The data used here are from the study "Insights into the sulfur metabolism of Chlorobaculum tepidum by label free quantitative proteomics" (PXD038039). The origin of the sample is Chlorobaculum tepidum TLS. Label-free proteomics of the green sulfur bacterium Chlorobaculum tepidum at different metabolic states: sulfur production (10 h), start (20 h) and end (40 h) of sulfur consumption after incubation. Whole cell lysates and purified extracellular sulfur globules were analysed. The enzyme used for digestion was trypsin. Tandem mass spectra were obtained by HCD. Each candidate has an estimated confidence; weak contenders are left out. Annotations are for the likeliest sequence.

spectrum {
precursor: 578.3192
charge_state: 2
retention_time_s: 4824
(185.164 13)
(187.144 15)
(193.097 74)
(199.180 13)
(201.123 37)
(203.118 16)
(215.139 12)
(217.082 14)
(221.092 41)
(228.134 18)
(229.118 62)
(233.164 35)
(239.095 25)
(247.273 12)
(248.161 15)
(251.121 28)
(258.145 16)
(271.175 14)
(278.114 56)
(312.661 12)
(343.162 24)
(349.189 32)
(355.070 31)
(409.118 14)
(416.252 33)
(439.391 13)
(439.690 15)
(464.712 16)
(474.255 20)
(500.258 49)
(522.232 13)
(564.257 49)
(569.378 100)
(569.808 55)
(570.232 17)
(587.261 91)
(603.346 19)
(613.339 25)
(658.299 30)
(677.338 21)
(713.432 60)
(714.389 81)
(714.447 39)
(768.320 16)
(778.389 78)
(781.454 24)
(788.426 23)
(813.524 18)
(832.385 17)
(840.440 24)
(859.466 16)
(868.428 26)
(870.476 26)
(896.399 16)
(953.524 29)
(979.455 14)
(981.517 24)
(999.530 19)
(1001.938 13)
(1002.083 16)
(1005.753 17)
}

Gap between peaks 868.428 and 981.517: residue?
Peak-to-peak difference 113.089; matches leucine or isoleucine (L/I), residue mass 113.084.

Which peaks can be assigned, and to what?
y5 569.378, y7 +PD 781.454, y9 +MS 999.530, b5 587.261, b6 +A 658.299, b8 +PI 868.428, b9 +I 981.517, y2-NH3 271.175, b5-NH3 570.232, a8 840.440, a9 953.524, p-NH3^2 569.808

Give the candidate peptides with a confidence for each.
RMSPDAPIIR
Chance of being right: 99%

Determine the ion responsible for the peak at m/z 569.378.
m/z: 569.378 | Ion: y5 | Description: the last 5 residues (APIIR), charge 1+

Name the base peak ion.
The peak at m/z 569.378 is assigned to y5, which represents the last 5 residues (APIIR), charge 1+.

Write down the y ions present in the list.
y5, y7 and y9.

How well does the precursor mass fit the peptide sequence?
Theoretical m/z 578.3188; mass error +0.7 ppm.